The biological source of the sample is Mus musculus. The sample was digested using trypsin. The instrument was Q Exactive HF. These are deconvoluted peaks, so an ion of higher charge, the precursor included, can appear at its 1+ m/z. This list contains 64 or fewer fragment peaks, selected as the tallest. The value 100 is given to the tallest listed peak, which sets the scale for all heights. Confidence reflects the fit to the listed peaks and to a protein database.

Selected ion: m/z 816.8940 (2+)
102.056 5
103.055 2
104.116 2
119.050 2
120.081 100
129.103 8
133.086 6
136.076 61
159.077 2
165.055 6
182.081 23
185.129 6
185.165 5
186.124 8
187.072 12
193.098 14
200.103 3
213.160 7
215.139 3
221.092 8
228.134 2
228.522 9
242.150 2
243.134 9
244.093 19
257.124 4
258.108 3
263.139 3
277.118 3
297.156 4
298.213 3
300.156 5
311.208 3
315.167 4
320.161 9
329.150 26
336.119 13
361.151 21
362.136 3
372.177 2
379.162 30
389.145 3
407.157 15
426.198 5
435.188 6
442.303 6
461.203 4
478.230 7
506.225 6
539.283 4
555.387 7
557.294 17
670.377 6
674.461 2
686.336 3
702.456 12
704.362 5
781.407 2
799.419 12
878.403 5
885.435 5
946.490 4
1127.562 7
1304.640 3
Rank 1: ADGYVLEGKELEFY
P(correct): 0.99
Monoisotopic mass: 1631.7719 Da
Mass error: +0.9 ppm
Share of listed intensity explained: 70%
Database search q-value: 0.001
From protein: Small ribosomal subunit protein eS8 (Rps8, P62242)
Neutral mass: 1631.773 Da
Cleavage: one end was not made by the enzyme
Ion assignments: y1 182.08, y2 329.15, y7 885.44, y9 1127.56, b2 187.07, b3 244.09, b4 407.16, b5 506.23, b12 1304.64, b4-H2O 389.15, a2 159.08, a4 379.16, a5 478.23, internal VL-CO 185.17, internal GK 186.12, internal GY-CO 193.10, internal VL 213.16, internal LE-CO 215.14, internal GY 221.09, internal LE 243.13, internal YV 263.14, internal EF 277.12, internal EGK-H2O 297.16, internal LEG 300.16, internal EGK 315.17, internal GYV 320.16, internal DGY 336.12, internal ELE 372.18, internal DGYV 435.19, imm(E) 102.06, imm(F) 120.08, imm(Y) 136.08